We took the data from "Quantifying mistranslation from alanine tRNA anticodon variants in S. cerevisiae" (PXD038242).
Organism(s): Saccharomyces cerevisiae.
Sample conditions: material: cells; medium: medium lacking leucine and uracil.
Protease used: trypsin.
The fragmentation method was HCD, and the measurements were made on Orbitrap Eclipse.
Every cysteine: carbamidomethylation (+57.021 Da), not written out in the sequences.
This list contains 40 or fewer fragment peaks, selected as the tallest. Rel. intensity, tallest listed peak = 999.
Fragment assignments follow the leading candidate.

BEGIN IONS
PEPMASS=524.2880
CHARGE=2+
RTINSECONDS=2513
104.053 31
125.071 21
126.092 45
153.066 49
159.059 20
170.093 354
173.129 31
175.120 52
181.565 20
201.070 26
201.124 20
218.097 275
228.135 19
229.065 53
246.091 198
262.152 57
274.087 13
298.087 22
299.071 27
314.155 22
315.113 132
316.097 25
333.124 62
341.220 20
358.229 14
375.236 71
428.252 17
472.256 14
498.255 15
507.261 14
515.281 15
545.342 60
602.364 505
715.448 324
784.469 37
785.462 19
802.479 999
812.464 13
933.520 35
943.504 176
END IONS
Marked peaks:
mz,ion
104.053,immonium M
126.092,immonium K(ac)-NH3
173.129,internal SL-CO
175.120,y1
201.124,internal SL
218.097,a2
228.135,internal GK[Acetyl]
229.065,b2-NH3
246.091,b2
262.152,y2
315.113,b3-H2O
316.097,b3-NH3
333.124,b3
341.220,internal LGK[Acetyl]
358.229,y6++
375.236,y3
428.252,internal SLGK[Acetyl]
515.281,precursor-H2O++
545.342,y4
602.364,y5
715.448,y6
784.469,y7-H2O
802.479,y7
933.520,y8
Peptide: NMSLGK[Acetyl]LSR - confident
Modified residues: acetylation on K6
Calculated monoisotopic mass: 1046.5543 Da
Mass error: +6.8 ppm
Share of listed intensity explained: 79%
Bonds covered: 8 of 8
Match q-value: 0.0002
Precursor neutral mass: 1046.561 Da
Stretches of unproven order: none